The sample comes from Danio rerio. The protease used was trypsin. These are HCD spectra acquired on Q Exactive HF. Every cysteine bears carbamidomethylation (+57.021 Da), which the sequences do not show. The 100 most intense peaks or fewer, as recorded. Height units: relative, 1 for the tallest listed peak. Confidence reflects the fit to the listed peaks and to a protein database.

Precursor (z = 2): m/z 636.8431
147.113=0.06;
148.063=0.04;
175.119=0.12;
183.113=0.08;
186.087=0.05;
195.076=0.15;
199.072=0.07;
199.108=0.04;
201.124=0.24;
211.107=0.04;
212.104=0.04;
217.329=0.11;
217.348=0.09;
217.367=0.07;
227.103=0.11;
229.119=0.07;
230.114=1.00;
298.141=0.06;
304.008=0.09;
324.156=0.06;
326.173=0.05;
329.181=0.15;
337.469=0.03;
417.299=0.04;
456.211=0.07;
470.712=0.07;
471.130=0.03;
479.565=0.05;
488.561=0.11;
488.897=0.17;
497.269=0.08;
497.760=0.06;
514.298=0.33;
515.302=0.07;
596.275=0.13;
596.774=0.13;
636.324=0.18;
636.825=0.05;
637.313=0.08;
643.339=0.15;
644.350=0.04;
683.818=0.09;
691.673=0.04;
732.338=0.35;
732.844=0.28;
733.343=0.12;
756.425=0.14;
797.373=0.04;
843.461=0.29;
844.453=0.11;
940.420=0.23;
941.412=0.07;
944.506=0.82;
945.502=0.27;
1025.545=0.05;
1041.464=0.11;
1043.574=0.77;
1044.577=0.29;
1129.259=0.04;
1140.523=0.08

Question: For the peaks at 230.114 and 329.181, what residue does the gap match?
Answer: That is a gap of 99.067, so it matches valine (V) (residue mass 99.068).

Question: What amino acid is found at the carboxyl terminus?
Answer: Arginine, symbol R.

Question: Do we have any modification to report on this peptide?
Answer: No modifications to list.

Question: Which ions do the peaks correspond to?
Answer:
mz,ion
175.12,y1
183.11,internal VT-H2O
199.11,internal EP-CO
201.12,internal VT
212.10,b2-H2O
227.10,internal EP
230.11,b2
329.18,b3
497.27,y4-NH3
514.30,y4
515.30,y4 isotope
643.34,y5
756.43,y6
843.46,y7
944.51,y8
945.50,y8 isotope
1043.57,y9
1044.58,y9 isotope

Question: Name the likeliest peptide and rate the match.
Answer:
1. TQVTSLEPIER	almost certain

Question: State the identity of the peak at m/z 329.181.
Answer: The identity of the m/z 329.181 peak is b3: the first 3 residues (TQV), charge 1+.

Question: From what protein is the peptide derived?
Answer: Retinol dehydrogenase 5 (11-cis/9-cis) (rdh5, F1RCW4), residues 221 to 231.

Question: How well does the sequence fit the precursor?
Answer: -0.4 ppm, based on a calculated m/z of 636.8433.

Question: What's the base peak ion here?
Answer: The annotation at m/z 230.114 is b2, which stands for the first 2 residues (TQ), charge 1+.